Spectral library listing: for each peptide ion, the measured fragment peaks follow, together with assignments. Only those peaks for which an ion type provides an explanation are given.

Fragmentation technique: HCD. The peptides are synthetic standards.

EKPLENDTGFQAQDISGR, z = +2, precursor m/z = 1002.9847
Masse 175.118 Int. 8 y1+
Masse 183.149 Int. 21 int(PL-CO)
Masse 211.144 Int. 19 int(PL)
Masse 232.139 Int. 7 y2+
Masse 240.135 Int. 23 b2-H2O+
Masse 258.144 Int. 7 b2+
Masse 319.171 Int. 20 y3+
Masse 340.185 Int. 22 int(PLE)
Masse 415.224 Int. 3 y4-NH3+
Masse 432.256 Int. 31 y4+
Masse 450.272 Int. 4 b4-H2O+
Masse 454.228 Int. 9 int(PLEN)
Masse 468.280 Int. 4 b4+
Masse 547.283 Int. 18 y5+
Masse 569.251 Int. 16 int(PLEND)
Masse 597.323 Int. 5 b5+
Masse 675.339 Int. 10 y6+
Masse 746.378 Int. 32 y7+
Masse 769.352 Int. 3 y14++
Masse 808.390 Int. 4 b7-H2O+
Masse 826.390 Int. 4 b7+
Masse 857.396 Int. 9 y8-NH3+
Masse 865.405 Int. 10 y16-H2O++
Masse 865.910 Int. 18 y16-NH3++
Masse 874.419 Int. 100 y16++
Masse 929.954 Int. 4 y17-NH3++
Masse 938.454 Int. 17 y17++
Masse 984.460 Int. 4 b9+
Masse 993.979 Int. 29 precursor-H2O++
Masse 1021.500 Int. 16 y9+
Masse 1078.526 Int. 40 y10+
Masse 1179.575 Int. 47 y11+
Masse 1294.584 Int. 22 y12+
Masse 1408.643 Int. 51 y13+
Masse 1519.660 Int. 6 y14-H2O+
Masse 1537.698 Int. 29 y14+
Masse 1573.722 Int. 4 b14+
Masse 1650.746 Int. 8 y15+
Masse 1747.811 Int. 21 y16+
Confidence: 0.99

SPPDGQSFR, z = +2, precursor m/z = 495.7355
Masse 157.097 Int. 48 a2+
Masse 185.092 Int. 40 b2+
Masse 264.134 Int. 1 b3-H2O+
Masse 282.145 Int. 2 b3+
Masse 394.688 Int. 1 y7-H2O++
Masse 397.172 Int. 1 b4+
Masse 403.693 Int. 32 y7++
Masse 409.219 Int. 2 y3+
Masse 452.220 Int. 54 y8++
Masse 486.731 Int. 8 precursor-H2O++
Masse 594.299 Int. 8 y5+
Masse 709.326 Int. 7 y6+
Masse 806.379 Int. 100 y7+
Confidence: 0.99

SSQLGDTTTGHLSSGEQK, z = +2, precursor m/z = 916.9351
Masse 101.071 Int. 76 imm. Q
Masse 129.101 Int. 9 y1-H2O+
Masse 130.085 Int. 6 y1-NH3+
Masse 147.076 Int. 5 a2+
Masse 147.113 Int. 11 y1+
Masse 157.060 Int. 8 b2-H2O+
Masse 175.071 Int. 7 b2+
Masse 214.154 Int. 7 int(QL-CO)
Masse 216.097 Int. 8 int(SQ)
Masse 242.150 Int. 5 int(QL)
Masse 257.160 Int. 10 y2-H2O+
Masse 258.145 Int. 18 y2-NH3+
Masse 274.103 Int. 4 int(GDT)
Masse 275.171 Int. 19 y2+
Masse 285.119 Int. 31 b3-H2O+
Masse 286.140 Int. 4 int(LGD)
Masse 303.130 Int. 56 b3+
Masse 315.128 Int. 4 int(GEQ)
Masse 386.204 Int. 5 y3-H2O+
Masse 388.216 Int. 6 a4+
Masse 414.200 Int. 6 int(QLGD)
Masse 416.211 Int. 18 b4+
Masse 461.234 Int. 19 y4+
Masse 473.238 Int. 6 b5+
Masse 548.266 Int. 30 y5+
Masse 572.779 Int. 3 y11++
Masse 588.258 Int. 7 b6+
Masse 623.308 Int. 13 y12++
Masse 635.299 Int. 63 y6+
Masse 680.816 Int. 5 y13++
Masse 681.321 Int. 5 y13++ iso1
Masse 689.306 Int. 6 b7+
Masse 700.820 Int. 4 y14-NH3++
Masse 709.330 Int. 30 y14++
Masse 730.375 Int. 4 y7-H2O+
Masse 748.381 Int. 39 y7+
Masse 757.354 Int. 5 y15-NH3++
Masse 765.871 Int. 37 y15++
Masse 820.899 Int. 10 y16-H2O++
Masse 821.389 Int. 25 y16-NH3++
Masse 829.896 Int. 6 y16++
Masse 864.405 Int. 4 y17-H2O++
Masse 873.421 Int. 12 y17++
Masse 885.443 Int. 25 y8+
Masse 907.928 Int. 27 precursor-H2O++
Masse 942.463 Int. 43 y9+
Masse 1043.514 Int. 39 y10+
Masse 1057.489 Int. 8 a11+
Masse 1085.480 Int. 15 b11+
Masse 1126.544 Int. 4 y11-H2O+
Masse 1144.558 Int. 33 y11+
Masse 1170.569 Int. 7 a12+
Masse 1198.566 Int. 15 b12+
Masse 1227.603 Int. 7 y12-H2O+
Masse 1245.603 Int. 41 y12+
Masse 1285.597 Int. 6 b13+
Masse 1360.635 Int. 23 y13+
Masse 1399.633 Int. 15 y14-H2O+
Masse 1417.658 Int. 100 y14+
Masse 1512.732 Int. 5 y15-H2O+
Masse 1530.734 Int. 33 y15+
Masse 1558.706 Int. 10 b16+
Confidence: 0.99

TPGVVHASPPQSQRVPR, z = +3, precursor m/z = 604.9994
Masse 110.071 Int. 7 imm. H
Masse 129.102 Int. 16 int(GV-CO)
Masse 155.081 Int. 7 int(PG)
Masse 157.097 Int. 2 int(GV)
Masse 171.113 Int. 7 a2+
Masse 175.119 Int. 6 y1+
Masse 181.109 Int. 2 int(HA-CO)
Masse 199.108 Int. 8 b2+
Masse 209.103 Int. 6 int(HA)
Masse 237.134 Int. 5 int(VH)
Masse 238.118 Int. 4 b3-H2O+
Masse 254.150 Int. 9 int(PGV)
Masse 256.129 Int. 13 b3+
Masse 272.171 Int. 3 y2+
Masse 296.134 Int. 3 int(HAS)
Masse 308.172 Int. 3 int(VHA)
Masse 327.203 Int. 14 a4+
Masse 337.187 Int. 4 b4-H2O+
Masse 353.218 Int. 5 int(PGVV)
Masse 355.197 Int. 12 b4+
Masse 371.243 Int. 2 y3+
Masse 393.222 Int. 2 int(GVVH)
Masse 436.253 Int. 5 b5-H2O+
Masse 475.759 Int. 2 y8-NH3++
Masse 484.275 Int. 2 y8++
Masse 490.275 Int. 3 int(PGVVH)
Masse 519.959 Int. 3 y14+++
Masse 524.288 Int. 9 y9-NH3++
Masse 532.803 Int. 26 y9++
Masse 538.966 Int. 12 y15+++
Masse 571.316 Int. 33 y16+++
Masse 576.318 Int. 38 y10++
Masse 598.996 Int. 13 precursor-H2O+++
Masse 602.828 Int. 2 y11-H2O++
Masse 611.836 Int. 61 y11++
Masse 671.358 Int. 4 y12-H2O++
Masse 671.857 Int. 7 y12-NH3++
Masse 680.365 Int. 100 y12++
Masse 721.385 Int. 3 y13-NH3++
Masse 729.900 Int. 56 y13++
Masse 779.437 Int. 9 y14++
Masse 807.945 Int. 28 y15++
Masse 856.473 Int. 3 y16++
Masse 856.975 Int. 4 y16++ iso1
Masse 950.507 Int. 3 y8-NH3+
Masse 1047.562 Int. 4 y9-NH3+
Masse 1134.593 Int. 3 y10-NH3+
Confidence: 0.99